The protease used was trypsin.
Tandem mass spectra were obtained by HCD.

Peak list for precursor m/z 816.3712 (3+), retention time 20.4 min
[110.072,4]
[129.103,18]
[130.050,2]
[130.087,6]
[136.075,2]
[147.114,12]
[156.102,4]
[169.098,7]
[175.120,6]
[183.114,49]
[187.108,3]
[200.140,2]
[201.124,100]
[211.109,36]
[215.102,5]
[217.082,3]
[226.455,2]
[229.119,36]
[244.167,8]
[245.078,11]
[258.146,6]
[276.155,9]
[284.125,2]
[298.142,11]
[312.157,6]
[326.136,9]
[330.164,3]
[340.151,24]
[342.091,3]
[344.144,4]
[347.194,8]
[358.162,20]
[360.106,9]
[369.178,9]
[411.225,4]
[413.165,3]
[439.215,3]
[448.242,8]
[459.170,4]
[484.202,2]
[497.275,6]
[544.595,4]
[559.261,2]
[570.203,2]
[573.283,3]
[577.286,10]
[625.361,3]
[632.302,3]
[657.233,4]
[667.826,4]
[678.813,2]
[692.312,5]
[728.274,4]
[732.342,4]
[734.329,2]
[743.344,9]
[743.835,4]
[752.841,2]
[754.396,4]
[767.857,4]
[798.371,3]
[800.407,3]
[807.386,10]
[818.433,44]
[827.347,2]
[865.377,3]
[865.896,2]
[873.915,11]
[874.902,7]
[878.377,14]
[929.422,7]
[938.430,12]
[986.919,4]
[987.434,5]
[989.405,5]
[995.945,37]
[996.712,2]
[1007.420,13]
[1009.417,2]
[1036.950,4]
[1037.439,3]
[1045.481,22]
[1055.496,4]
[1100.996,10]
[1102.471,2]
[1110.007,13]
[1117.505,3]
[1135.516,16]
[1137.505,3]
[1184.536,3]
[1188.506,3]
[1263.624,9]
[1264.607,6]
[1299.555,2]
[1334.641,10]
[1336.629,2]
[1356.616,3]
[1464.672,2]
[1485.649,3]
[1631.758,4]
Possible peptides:
1. EVEVDEDPAEAKKEGEDETAEK, 99%
Modified residues: none
Chemical formula: C100H159N25O46
Precursor error: +1.9 ppm
Bond coverage: 17 of 21
Observed mass: 2446.092 Da
Order taken from the database: E1-V2, D7-A9, G15-E16
Labelled peaks:
- a2+, 201.12
- y18++, 995.95
- b2+, 229.12
- b2-H2O+, 211.11
- b3-H2O+, 340.15
- y19++, 1045.48
- b3+, 358.16
- y1-H2O+, 129.10
- y10+, 1135.52
- y8+, 878.38
- y9+, 1007.42
- y20++, 1110.01
- y1+, 147.11
- y17++, 938.43
- int(DE), 245.08
- y16++, 873.92
- int(PAE), 298.14
- y5+, 577.29
- y15-H2O++, 807.39
- y20-H2O++, 1101.00
- y12+, 1334.64
- y11+, 1263.62
- int(DED), 360.11
- int(EVD-H2O), 326.14
- y2+, 276.16
- int(PAEA), 369.18
- y3+, 347.19
- y4+, 448.24
- int(PA), 169.10
- y17-H2O++, 929.42
- y2-H2O+, 258.15
- int(PAEAK), 497.28
- y1-NH3+, 130.09
- y18-NH3++, 987.43
- y6+, 692.31
- y9-H2O+, 989.41
- int(VD), 215.10
- int(EVD), 344.14
- y12++, 667.83
- y13++, 732.34
- int(EDPA), 413.17
- b4-H2O+, 439.22
- a3+, 330.16
- int(DE-CO), 217.08
- y10-H2O+, 1117.51
- int(VD-CO), 187.11
- y11++, 632.30
- int(DPA), 284.13
- int(AK), 200.14